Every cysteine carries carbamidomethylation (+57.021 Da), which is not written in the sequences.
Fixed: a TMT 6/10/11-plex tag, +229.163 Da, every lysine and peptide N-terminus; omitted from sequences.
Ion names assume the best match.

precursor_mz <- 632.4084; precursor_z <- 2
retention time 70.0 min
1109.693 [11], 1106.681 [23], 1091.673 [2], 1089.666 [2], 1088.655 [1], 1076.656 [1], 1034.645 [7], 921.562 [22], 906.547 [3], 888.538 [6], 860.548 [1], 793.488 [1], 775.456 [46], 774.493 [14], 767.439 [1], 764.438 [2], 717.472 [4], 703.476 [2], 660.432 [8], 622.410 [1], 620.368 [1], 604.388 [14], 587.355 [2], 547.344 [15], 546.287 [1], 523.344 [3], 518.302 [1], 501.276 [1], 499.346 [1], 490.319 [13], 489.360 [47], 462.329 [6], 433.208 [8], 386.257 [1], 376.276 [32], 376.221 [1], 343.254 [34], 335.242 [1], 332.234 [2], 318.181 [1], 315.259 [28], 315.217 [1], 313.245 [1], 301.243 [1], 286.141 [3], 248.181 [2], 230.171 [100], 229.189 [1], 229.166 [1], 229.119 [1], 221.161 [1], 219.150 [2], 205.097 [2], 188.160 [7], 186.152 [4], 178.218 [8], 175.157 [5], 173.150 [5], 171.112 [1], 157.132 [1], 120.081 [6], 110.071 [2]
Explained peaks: {"y1 +K": 376.28, "y2 +L": 489.36, "y3 +D": 604.39, "y4 +L": 717.47, "y5 +G": 774.49, "y6 +F": 921.56, "b1 +I": 343.25, "b2 +F": 490.32, "b3 +G": 547.34, "b4 +L": 660.43, "b5 +D": 775.46, "b6 +L": 888.54, "y3-NH3": 587.36, "a1": 315.26, "a2": 462.33, "a6": 860.55, "int GL": 171.11, "int FG": 205.10, "int LD": 229.12, "int GLD": 286.14, "int FGL": 318.18, "int FGLD": 433.21, "F immonium": 120.08, "cleaved tag": 230.17}
ID: IFGLDLK (likely); alternatively LFGLDIK (unlikely)
Leucine and isoleucine cannot be told apart here.

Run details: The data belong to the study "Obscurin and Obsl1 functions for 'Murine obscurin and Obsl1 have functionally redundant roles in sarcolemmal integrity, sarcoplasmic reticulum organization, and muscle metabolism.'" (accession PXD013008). Sample organism: Mus musculus. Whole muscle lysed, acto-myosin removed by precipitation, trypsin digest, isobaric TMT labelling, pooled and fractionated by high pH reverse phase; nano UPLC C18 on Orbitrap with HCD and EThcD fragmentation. Sample conditions: run type: fraction series; material: soleus muscle. The peptides result from digestion with trypsin. How were the spectra acquired? On LTQ Orbitrap Elite, using HCD.